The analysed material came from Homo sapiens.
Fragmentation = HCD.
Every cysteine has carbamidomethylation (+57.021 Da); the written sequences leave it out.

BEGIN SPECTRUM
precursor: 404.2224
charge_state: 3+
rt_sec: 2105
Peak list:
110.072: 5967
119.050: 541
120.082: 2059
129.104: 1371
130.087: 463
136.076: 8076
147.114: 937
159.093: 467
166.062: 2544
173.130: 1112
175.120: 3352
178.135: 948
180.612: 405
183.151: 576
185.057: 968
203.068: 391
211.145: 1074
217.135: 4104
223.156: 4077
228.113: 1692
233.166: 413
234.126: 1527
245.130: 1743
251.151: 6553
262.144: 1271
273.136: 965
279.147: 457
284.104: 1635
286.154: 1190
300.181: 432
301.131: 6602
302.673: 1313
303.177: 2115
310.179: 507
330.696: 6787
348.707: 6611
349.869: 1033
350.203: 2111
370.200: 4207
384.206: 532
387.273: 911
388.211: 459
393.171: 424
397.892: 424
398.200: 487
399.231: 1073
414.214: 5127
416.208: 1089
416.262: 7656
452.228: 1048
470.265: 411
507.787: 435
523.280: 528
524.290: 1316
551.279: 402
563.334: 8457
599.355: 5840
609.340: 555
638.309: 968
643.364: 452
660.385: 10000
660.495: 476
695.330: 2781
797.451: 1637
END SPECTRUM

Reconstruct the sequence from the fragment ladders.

Precursor m/z 404.2224 at 3+ works out to 1209.645 Da neutral mass.

Beginning at water plus a proton (19.018), read the y ions from the C-terminus:
y1 175.120: +156.102 = R
y2 303.177: +128.057 = Q
y3 416.262: +113.085 = L/I
y4 563.334: +147.072 = F
y5 660.385: +97.051 = P
y6 797.451: +137.066 = H
From the last y ion up to MH+: 413.20 = a stretch of undetermined residues

From a start of one proton (1.007), the b ions read from the N-terminal end:
b2 301.131: +300.124 = tentatively H + Y, or N + W, order unknown
b3 414.214: +113.083 = L/I
b4 551.279: +137.065 = H

These steps get as far as <300.124>LHPFLQR, leaving the gaps open. Any L could be I.

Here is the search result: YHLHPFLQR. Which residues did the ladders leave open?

- YH: calculated 300.122, observed 300.124
Peptide mass: 1209.641 Da (calculated).

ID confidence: almost certain
Ions assigned: 110.072 immonium H, 120.082 immonium F, 136.076 immonium Y, 175.120 y1, 217.135 int(PF-CO), 223.156 int(HL-CO), 245.130 int(PF), 251.151 int(HL), 273.136 a2, 286.154 y2-NH3, 301.131 b2, 303.177 y2, 330.696 y5²⁺, 349.869 y8³⁺, 388.211 int(HLH), 398.200 b6²⁺, 399.231 y6²⁺, 414.214 b3, 416.262 y3, 523.280 a4, 524.290 y8²⁺, 551.279 b4, 563.334 y4, 643.364 y5-NH3, 660.385 y5, 797.451 y6